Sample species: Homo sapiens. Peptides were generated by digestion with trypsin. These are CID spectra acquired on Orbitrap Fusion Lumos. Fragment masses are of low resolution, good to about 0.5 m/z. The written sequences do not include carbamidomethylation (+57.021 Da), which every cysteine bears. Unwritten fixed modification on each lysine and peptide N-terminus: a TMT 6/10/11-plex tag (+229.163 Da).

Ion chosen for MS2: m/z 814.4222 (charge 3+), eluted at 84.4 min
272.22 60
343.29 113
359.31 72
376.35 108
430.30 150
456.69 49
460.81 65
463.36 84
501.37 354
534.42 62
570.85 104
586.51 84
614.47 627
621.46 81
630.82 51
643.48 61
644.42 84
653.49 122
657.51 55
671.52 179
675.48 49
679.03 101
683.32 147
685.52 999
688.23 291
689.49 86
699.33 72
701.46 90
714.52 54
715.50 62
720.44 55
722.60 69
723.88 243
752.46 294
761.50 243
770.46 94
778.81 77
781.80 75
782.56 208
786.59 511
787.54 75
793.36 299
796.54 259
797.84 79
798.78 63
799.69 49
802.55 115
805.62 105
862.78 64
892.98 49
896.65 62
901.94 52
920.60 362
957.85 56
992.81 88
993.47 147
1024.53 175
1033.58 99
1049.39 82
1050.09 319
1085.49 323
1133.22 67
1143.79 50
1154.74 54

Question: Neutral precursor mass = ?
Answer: The neutral mass is 2440.245 Da, from (m/z − 1.00728) × 3.

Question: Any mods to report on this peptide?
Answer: Yes. To report: oxidation on M11.

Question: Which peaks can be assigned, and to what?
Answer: {"y1 +K": 376.35, "y2 +S": 463.36, "y4 +SA": 621.46, "y5 +T": 722.60, "y7 +PT": 920.60, "y7++": 460.81, "y9 +SM(ox)": 1154.74, "b4": 699.33, "b8++": 570.85, "b9++ +F": 644.42, "b10++ +S": 688.23, "b11++ +M(ox)": 761.50, "y1-NH3": 359.31, "b2-H2O": 430.30, "b7-H2O": 993.47, "b10-H2O++": 679.03, "b11-H2O++": 752.46, "a5": 770.46}

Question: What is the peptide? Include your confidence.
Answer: FANHVNVEFSM(ox)PTTSASK, 99%

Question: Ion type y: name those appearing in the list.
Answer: y1, y2, y4, y5, y7 and y9.

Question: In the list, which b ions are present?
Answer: b4, b8, b9, b10 and b11.

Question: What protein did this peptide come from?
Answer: Stonin-2 (STON2, Q8WXE9), residues 827 to 844.

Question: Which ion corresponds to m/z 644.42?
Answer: m/z 644.42 is assigned as b9++, that is, the first 9 residues (FANHVNVEF), charge 2+.